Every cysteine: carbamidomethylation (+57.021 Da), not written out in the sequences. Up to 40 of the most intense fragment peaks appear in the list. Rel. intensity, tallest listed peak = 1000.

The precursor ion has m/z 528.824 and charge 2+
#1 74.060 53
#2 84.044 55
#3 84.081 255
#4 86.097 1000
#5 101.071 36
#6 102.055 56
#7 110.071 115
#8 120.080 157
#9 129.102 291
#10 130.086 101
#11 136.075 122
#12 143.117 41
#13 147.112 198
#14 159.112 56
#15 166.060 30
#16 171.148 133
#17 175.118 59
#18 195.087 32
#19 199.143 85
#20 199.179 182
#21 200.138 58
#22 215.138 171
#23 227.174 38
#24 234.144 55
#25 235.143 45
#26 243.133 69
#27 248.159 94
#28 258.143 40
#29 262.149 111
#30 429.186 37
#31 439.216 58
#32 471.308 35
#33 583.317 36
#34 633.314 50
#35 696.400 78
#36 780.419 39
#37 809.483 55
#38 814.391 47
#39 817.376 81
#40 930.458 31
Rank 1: DRLPTILTK (99%)
Mods: none | Elemental formula: C47H85N13O14 | Explained intensity: 51% | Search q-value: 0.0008 | Protein's organism: Sparus aurata | Precursor neutral mass: 1055.633 Da
Peak annotations:
74.060 T immonium
84.081 K-17 immonium
86.097 L/I immonium
129.102 y1-18
130.086 y1-17
147.112 y1
248.159 y2
471.308 y8(2+)
583.317 b5
696.400 b6
809.483 b7

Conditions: The sample derives from Sparus aurata. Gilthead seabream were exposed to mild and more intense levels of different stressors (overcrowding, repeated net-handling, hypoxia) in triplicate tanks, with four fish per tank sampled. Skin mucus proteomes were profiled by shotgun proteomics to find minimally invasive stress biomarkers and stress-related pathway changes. Sample details: material: skin mucus; treatment: hypoxia. Protein digestion was performed with trypsin. The instrument in this experiment was Q Exactive.